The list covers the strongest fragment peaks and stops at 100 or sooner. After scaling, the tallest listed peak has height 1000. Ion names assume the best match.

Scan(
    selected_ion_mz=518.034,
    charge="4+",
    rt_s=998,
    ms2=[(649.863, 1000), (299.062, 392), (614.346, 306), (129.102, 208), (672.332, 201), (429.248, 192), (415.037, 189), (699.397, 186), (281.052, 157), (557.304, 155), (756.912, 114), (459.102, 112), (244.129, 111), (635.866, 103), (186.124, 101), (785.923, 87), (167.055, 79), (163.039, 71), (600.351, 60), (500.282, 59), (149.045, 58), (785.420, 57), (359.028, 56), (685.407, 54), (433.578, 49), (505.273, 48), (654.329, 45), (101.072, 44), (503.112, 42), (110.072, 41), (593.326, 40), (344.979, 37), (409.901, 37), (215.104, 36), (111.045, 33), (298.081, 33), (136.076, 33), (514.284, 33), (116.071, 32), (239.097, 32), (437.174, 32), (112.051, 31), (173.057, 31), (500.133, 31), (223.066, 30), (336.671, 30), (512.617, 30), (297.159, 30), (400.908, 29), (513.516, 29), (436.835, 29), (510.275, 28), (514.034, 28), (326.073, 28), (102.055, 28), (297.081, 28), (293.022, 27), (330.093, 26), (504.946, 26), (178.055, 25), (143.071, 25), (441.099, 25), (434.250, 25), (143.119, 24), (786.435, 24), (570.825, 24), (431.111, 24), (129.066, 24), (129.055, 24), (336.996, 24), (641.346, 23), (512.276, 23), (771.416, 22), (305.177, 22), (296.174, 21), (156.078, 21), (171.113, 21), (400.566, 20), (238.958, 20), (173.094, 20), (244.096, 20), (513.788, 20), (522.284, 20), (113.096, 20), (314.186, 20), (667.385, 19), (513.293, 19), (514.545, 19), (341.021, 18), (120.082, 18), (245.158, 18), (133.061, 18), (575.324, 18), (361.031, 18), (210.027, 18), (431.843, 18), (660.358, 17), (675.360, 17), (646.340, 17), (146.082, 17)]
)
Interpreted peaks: y(3) +PGA = 244.129, y(5) +GK = 429.248, y(6) +A = 500.282, y(7) +G = 557.304, y(8) +D = 672.332, y(8)++ = 336.671, y(12)++ = 513.788, b(9)++ = 522.284, b(11)++ +AL = 614.346, b(11)+++ = 409.901, b(12)++ +A = 649.863, b(12)+++ = 433.578, b(13)++ +V = 699.397, b(14)++ +D = 756.912, b(14)+++ = 504.946, b(15)++ +G = 785.420, y(2)-H2O = 129.066, y(8)-H2O = 654.329, y(12)-NH3++ = 505.273, b(12)-NH3++ = 641.346, internal AV-CO = 143.119, internal AV = 171.113, internal DG = 173.057, internal KG = 186.124, internal VD = 215.104, imm E = 102.055, b(15)++ 13C = 785.923
Proposed peptide: IRKGESRSEALAVDGAGKPGA [probable, 90%]
Elemental formula: C86H149N29O30
Intensity explained: 50%
Bond coverage: 8 of 20
Neutral mass: 2068.107 Da
Stretches of unproven order: I1-E9, A10-L11, G17-K18, P19-A21

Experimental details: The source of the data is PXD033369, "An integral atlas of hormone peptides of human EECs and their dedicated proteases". This sample is of Homo sapiens origin. Experimental condition: genotype: CPE knockout. The peptides were analyzed without enzymatic digestion. The mass spectrometer used for acquisition was Orbitrap Exploris 480.